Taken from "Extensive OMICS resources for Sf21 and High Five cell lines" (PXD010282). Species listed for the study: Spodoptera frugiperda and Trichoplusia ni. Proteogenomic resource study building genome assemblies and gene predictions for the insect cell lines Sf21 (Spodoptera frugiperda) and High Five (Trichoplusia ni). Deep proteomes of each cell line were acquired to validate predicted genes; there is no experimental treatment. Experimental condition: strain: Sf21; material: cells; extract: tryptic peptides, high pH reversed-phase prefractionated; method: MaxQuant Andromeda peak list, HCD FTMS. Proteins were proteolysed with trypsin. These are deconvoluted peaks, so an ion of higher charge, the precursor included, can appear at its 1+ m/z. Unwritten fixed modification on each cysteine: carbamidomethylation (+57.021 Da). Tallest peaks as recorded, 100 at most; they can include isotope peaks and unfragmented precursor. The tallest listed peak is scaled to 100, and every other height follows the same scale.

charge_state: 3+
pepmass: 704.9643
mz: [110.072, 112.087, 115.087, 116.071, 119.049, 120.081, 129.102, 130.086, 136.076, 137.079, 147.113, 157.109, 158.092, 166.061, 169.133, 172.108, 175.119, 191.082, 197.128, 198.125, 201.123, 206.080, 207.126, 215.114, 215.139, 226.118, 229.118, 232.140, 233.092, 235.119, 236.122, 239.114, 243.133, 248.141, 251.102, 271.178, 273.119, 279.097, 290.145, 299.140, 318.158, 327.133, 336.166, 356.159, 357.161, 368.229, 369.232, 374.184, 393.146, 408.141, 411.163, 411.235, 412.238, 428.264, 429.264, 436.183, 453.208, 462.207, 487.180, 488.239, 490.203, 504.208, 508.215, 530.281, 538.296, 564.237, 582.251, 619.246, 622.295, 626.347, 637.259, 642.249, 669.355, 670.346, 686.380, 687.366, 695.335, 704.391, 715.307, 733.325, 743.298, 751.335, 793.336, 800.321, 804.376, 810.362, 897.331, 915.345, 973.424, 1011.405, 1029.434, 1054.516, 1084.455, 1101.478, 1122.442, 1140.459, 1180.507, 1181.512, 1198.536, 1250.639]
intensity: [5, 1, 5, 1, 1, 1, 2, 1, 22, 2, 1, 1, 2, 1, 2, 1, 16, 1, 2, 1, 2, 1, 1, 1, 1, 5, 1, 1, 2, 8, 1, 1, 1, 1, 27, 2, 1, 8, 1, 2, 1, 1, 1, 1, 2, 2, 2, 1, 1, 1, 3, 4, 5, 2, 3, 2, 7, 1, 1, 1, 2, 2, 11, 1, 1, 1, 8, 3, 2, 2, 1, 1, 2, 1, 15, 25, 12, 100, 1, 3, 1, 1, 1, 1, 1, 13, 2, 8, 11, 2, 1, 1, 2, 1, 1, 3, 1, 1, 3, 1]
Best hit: DYEPHTGDPQYDLEYDR
Probability: 99%
Other candidates: -
Mods: none
Formula: C92H125N23O35
Calculated monoisotopic mass: 2111.8708 Da
Mass error: +0.1 ppm
Matched intensity: 49%
Backbone bonds with an ion: 14 of 16
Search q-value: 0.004
Precursor neutral mass: 2111.871 Da
Order taken from the database: D1-Y2, P4-H5
Marked peaks: {"110.07": "immonium H", "112.09": "immonium R-NH3", "136.08": "immonium Y", "137.08": "immonium Y 13C", "157.11": "y_1-H2O", "158.09": "y_1-NH3", "175.12": "y_1", "198.13": "internal PQ-CO", "201.12": "internal DL-CO", "207.13": "internal PH-CO", "215.14": "internal LE-CO", "226.12": "internal PQ", "229.12": "internal DL", "235.12": "internal PH", "236.12": "internal PH 13C", "239.11": "internal HT", "243.13": "internal LE", "251.10": "a_2", "273.12": "y_2-NH3", "279.10": "b_2", "290.15": "y_2", "318.16": "internal PHT-H2O", "336.17": "internal PHT", "408.14": "b_3", "411.16": "internal HTGD", "436.18": "y_3-NH3", "453.21": "y_3", "487.18": "b_4-H2O", "504.21": "internal DPQY", "508.22": "internal PHTGD", "564.24": "y_4-H2O", "582.25": "y_4", "642.25": "b_5", "695.34": "y_5", "715.31": "a_6", "743.30": "b_6", "793.34": "y_6-NH3", "800.32": "b_7", "810.36": "y_6", "897.33": "b_8-H2O", "915.35": "b_8", "973.42": "y_7", "1084.46": "y_8-NH3", "1101.48": "y_8", "1122.44": "b_10-H2O", "1140.46": "b_10", "1181.51": "y_9-NH3", "1198.54": "y_9"}